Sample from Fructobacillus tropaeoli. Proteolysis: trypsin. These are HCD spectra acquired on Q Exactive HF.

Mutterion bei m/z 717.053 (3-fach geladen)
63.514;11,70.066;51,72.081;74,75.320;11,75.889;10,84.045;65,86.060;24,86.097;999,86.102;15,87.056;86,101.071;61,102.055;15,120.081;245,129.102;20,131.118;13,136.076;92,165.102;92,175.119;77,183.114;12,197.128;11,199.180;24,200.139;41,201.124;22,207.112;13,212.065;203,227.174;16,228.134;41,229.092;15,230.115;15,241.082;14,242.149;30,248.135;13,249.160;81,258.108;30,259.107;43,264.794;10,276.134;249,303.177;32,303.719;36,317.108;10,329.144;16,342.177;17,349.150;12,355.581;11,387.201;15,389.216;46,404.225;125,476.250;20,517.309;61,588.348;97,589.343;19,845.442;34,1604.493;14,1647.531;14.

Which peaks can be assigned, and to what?
  175.119 y1
  303.177 y2
  404.225 y3
  517.309 y4
  588.348 y5
  845.442 y7
  276.134 b2
  389.216 b3
  476.250 b4
  387.201 y3-NH3
  259.107 b2-NH3
  183.114 int IS-H2O
  199.180 int LL-CO
  200.139 int NL-CO
  201.124 int IS
  227.174 int LL
  228.134 int NL
  229.092 int NN
  230.115 int TQ
  242.149 int QI
  258.108 int QE
  329.144 int QEA
  342.177 int NNL
  349.150 int SFN
  84.045 Imm-E-H2O
  86.097 Imm-L/I
  87.056 Imm-N
  101.071 Imm-Q
  102.055 Imm-E
  120.081 Imm-F

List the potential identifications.
FQISFNNLNLLQEALTQR (0.99)

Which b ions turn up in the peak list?
b2, b3 and b4.

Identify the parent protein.
Ribonuclease 3 (rnc, A0ABM9MRB0), residues 14 to 31.

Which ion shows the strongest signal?
Peak m/z 86.097 -> Imm-L/I: the immonium ion of leucine or isoleucine.

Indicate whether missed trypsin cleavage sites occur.
Zero.